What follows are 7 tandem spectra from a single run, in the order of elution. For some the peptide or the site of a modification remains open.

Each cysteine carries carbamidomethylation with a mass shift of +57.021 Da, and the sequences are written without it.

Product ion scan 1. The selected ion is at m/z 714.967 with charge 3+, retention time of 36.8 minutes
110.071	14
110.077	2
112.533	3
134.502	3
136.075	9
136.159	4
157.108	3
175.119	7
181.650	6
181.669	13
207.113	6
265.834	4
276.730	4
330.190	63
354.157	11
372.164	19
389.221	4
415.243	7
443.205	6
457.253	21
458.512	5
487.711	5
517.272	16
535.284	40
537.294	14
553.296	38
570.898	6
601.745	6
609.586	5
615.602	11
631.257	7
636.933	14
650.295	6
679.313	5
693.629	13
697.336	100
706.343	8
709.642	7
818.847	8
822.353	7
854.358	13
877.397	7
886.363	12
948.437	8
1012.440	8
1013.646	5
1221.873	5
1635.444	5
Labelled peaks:
* 372.164 = b3
* 636.933 = y17(3+)
* 110.071 = imm H
* 693.629 = precursor-CH4SO(3+)
* 886.363 = y16(2+)
* 354.157 = b3-H2O
* 136.075 = imm Y
* 948.437 = y9-CH4SO
* 1012.440 = y9
* 175.119 = y1
* 877.397 = y8-CH4SO
* 631.257 = y11-NH3(2+)
* 207.113 = a2
* 443.205 = b4
* 601.745 = b11(2+)
* 157.108 = y1-H2O
Putative peptide: AYHAM(+15.99)SSTHEANTM(+15.99)AMMAR (prob. 40%); else AYHAM(+15.99)SSTHEANTMAM(+15.99)MAR (prob. 30%); else AYHAM(+15.99)SSTHEANTMAMM(+15.99)AR (prob. 15%)
These differ only in where the modification sits.

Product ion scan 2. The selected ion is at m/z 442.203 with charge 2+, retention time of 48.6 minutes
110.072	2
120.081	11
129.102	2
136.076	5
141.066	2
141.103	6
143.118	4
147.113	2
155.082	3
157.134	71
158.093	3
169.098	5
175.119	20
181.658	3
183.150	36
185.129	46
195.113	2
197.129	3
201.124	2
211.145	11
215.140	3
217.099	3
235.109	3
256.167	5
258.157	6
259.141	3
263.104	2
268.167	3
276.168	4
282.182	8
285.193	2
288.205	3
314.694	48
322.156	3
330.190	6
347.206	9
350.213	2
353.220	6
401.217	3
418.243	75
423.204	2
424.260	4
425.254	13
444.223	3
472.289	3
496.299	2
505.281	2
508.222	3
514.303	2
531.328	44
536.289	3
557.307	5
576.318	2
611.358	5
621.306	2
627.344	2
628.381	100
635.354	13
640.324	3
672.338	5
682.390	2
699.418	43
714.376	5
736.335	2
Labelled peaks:
* 175.119 = y1
* 120.081 = imm F
* 258.157 = y2-CH4SO
* 557.307 = y5-CH4SO
* 672.338 = y6-CH4SO
* 444.223 = y4-CH4SO
* 158.093 = y1-NH3
* 235.109 = a2
* 322.156 = y2
* 508.222 = y4
* 263.104 = b2
* 736.335 = y6
* 621.306 = y5
Putative peptide: FDIADM(+15.99)R (prob. 90%)

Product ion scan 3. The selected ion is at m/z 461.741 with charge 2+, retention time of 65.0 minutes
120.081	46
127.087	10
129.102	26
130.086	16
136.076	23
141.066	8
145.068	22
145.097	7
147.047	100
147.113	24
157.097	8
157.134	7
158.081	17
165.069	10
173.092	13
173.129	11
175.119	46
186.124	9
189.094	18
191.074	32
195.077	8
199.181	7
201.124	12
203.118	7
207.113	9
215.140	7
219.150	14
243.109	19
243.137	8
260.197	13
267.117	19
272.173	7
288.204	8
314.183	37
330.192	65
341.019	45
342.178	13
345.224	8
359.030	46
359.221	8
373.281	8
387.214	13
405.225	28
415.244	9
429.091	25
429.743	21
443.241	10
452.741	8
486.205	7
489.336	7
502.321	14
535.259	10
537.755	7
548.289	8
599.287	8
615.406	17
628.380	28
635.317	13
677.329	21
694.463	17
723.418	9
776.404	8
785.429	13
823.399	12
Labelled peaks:
* 129.102 = y1-H2O
* 147.113 = y1
* 429.743 = precursor-CH4SO(2+)
* 615.406 = y5
* 130.086 = y1-NH3
* 502.321 = y4
* 260.197 = y2
* 373.281 = y3
* 599.287 = b5-CH4SO
* 486.205 = b4-CH4SO
Putative peptide: M(+15.99)CIELLK (prob. 90%)

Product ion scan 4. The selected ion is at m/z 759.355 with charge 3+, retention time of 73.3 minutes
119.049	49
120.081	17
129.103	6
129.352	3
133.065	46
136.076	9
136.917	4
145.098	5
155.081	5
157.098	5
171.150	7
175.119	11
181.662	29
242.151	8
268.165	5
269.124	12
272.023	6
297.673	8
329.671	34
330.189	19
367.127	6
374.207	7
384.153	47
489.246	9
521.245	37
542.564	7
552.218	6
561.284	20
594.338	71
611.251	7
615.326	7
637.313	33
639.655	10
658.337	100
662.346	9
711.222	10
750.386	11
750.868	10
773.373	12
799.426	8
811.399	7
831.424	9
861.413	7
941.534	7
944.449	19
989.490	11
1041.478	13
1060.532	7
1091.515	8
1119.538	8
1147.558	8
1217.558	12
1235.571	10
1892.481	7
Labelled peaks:
* 658.337 = y6
* 594.338 = y6-CH4SO
* 384.153 = internal PGND
* 521.245 = y10(2+)
* 329.671 = y6(2+)
* 561.284 = y5
* 944.449 = b9
* 120.081 = imm F
* 1041.478 = y10
* 269.124 = internal PGN
* 1217.558 = b12-H2O
* 175.119 = y1
* 1235.571 = b12
* 136.076 = imm Y
* 489.246 = y10-CH4SO(2+)
* 297.673 = y6-CH4SO(2+)
* 1091.515 = b10
* 374.207 = b3
Putative peptide: YPLVDGQGNFGSPGNDPPAAM(+15.99)R (prob. 90%)

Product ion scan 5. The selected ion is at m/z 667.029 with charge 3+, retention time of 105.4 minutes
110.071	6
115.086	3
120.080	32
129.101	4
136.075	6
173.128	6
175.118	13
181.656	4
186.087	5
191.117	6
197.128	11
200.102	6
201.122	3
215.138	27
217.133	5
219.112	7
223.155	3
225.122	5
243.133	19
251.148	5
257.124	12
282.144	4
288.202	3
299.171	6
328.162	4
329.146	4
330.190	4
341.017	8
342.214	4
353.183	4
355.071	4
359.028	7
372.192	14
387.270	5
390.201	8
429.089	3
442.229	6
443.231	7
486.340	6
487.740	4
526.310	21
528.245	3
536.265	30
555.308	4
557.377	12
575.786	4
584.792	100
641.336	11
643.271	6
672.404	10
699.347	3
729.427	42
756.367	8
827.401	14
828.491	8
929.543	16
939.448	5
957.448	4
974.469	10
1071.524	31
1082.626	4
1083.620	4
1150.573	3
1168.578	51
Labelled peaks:
* 729.427 = y7
* 929.543 = y9
* 175.118 = y1
* 557.377 = y5
* 672.404 = y6
* 828.491 = y8
* 442.229 = b5
* 486.340 = y4
* 939.448 = b10-H2O
* 387.270 = y3
* 957.448 = b10
* 353.183 = b4-H2O
* 555.308 = b6
* 288.202 = y2
* 115.086 = a2
Putative peptide: AALDALEDGTITVGDAVVIR (prob. 99%)
Likely also present: ELFAAQGLPPFADDHITR, charge 3, m/z 666.67; its peaks: b2 243.133, b3 390.201, y4 526.310, y5 641.336, y6 756.367, y7 827.401, y8 974.469, y9 1071.524, y10 1168.578

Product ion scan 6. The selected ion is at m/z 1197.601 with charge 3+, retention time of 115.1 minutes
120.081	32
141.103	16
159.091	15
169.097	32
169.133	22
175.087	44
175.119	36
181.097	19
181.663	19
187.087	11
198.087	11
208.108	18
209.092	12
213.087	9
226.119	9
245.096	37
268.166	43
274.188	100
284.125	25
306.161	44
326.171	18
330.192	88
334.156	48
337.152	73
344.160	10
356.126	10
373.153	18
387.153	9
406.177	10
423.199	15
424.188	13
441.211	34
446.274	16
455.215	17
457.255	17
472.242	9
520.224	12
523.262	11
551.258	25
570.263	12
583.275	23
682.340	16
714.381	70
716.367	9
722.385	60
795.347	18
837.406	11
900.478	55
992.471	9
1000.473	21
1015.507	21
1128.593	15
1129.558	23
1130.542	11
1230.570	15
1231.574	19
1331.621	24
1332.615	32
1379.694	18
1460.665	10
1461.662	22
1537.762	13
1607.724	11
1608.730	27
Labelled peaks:
* 274.188 = y2
* 337.152 = b3-NH3
* 714.381 = y6
* 900.478 = y8
* 175.119 = y1
* 441.211 = b4
* 120.081 = imm F
* 551.258 = b5-H2O
* 583.275 = internal PVEEQ
* 1015.507 = y9
* 208.108 = b2-H2O
* 373.153 = internal QPM(+15.99)
* 795.347 = b7-H2O
* 326.171 = internal PVE
* 1379.694 = y13
* 455.215 = internal PVEE
* 682.340 = internal PVEEQV
* 423.199 = b4-H2O
* 1128.593 = y10
* 424.188 = b4-NH3
* 1537.762 = y15
* 209.092 = b2-NH3
* 570.263 = internal PM(+15.99)PVE
* 344.160 = internal QSQ
* 226.119 = b2
* 387.153 = internal EEQ
Putative peptide: QPQSQPM(+15.99)PVEEQVVSIFLGTGGHLDSVPVEDVR (prob. 90%)
Likely also present: FWADPAVFETTEYDFETVAR, charge 2, m/z 1197.55; its peaks: b2 334.156, y4 446.274, b4 520.224, y6 722.385, y7 837.406, y8 1000.473, y10 1230.570, y11 1331.621, y12 1460.665, y13 1607.724

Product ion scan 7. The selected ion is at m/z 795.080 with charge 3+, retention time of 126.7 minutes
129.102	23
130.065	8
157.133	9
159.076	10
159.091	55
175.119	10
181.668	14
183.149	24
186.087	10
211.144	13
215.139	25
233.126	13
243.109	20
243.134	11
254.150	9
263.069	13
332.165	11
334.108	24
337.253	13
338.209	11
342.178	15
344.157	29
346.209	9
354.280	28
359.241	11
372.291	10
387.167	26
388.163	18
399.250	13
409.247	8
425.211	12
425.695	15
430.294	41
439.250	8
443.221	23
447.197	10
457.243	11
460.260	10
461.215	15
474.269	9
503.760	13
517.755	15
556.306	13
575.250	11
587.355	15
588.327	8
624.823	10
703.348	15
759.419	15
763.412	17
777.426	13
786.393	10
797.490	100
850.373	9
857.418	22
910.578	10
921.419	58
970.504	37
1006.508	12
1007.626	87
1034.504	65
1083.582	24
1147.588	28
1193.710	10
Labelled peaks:
* 797.490 = y7
* 1007.626 = y9
* 159.091 = imm W
* 215.139 = a2
* 334.108 = internal SMD
* 587.355 = y5
* 399.250 = y7(2+)
* 457.243 = y4-NH3
* 338.209 = b3-H2O
* 359.241 = y3
* 243.134 = b2
* 910.578 = y8
* 175.119 = y1
* 1193.710 = y10
* 474.269 = y4
* 409.247 = b4-H2O
Putative peptide: ELLAAESMDTEWPLPLLDLAR (prob. 90%)

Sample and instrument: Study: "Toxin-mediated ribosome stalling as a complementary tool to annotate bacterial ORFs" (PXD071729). The sample was taken from Mycobacterium tuberculosis H37Rv. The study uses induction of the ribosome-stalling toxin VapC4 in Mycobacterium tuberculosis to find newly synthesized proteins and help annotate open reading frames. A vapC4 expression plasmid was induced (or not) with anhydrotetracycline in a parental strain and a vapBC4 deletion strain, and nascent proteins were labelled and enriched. Digest: trypsin. Tandem mass spectra were obtained on Orbitrap Eclipse.